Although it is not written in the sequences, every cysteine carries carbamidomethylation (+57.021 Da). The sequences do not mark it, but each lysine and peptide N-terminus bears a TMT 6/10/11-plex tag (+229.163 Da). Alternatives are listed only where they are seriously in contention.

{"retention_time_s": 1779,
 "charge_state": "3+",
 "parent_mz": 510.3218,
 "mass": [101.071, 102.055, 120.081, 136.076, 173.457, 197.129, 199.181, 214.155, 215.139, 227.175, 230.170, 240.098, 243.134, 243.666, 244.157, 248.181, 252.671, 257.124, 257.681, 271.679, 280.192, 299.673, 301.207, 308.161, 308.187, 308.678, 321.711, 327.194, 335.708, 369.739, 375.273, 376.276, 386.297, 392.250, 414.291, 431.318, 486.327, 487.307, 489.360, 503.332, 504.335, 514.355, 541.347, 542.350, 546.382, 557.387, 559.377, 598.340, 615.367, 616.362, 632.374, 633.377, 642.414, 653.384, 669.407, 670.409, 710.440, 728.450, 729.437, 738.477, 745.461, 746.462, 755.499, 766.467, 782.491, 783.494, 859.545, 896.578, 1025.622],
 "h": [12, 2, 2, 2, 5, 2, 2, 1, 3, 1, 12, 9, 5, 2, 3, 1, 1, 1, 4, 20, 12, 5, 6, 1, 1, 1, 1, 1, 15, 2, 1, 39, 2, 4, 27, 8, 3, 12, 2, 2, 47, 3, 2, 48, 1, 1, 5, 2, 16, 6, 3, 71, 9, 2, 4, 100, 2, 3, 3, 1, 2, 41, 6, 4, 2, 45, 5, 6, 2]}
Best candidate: ALQQLLEQK (99%)
Modifications: only the fixed ones
Elemental formula: C63[13C]8H123N15[15N]2O19
Theoretical neutral mass: 1527.9390 Da
Backbone bonds with an ion: 8 of 8
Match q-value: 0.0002
Protein: Protein chibby homolog 2 (CBY2, Q8NA61)
Position in protein: 256-264
Protein's organism: Homo sapiens
Neutral mass: 1527.944 Da
Peak identities: y1 = 376.276, y2 = 504.335, y2^2+ = 252.671, y3 = 633.377, y4 = 746.462, y5 = 859.545, b1 = 301.207, b2 = 414.291, b3 = 542.350, b4 = 670.409, b5 = 783.494, b6 = 896.578, b7 = 1025.622, y2-H2O = 486.327, y2-NH3 = 487.307, y2-NH3^2+ = 244.157, y3-H2O = 615.367, y3-H2O^2+ = 308.187, y3-NH3^2+ = 308.678, y4-H2O = 728.450, y4-NH3 = 729.437, b4-NH3 = 653.384, b5-NH3 = 766.467, a2 = 386.297, a3 = 514.355, a4 = 642.414, a5 = 755.499, internal LL-CO = 199.181, internal LE-CO = 215.139, internal LL = 227.175, internal LE = 243.134, internal QQ = 257.124, imm. Q = 101.071, imm. E = 102.055, whole tag = 230.170

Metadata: The sample material stems from Homo sapiens. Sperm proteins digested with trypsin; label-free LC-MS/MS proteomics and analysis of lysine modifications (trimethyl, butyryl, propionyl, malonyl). Sample details: material: sperm from semen; clinical group: normal. enzyme=trypsin. MS2 spectra: HCD, acquired on Orbitrap Fusion.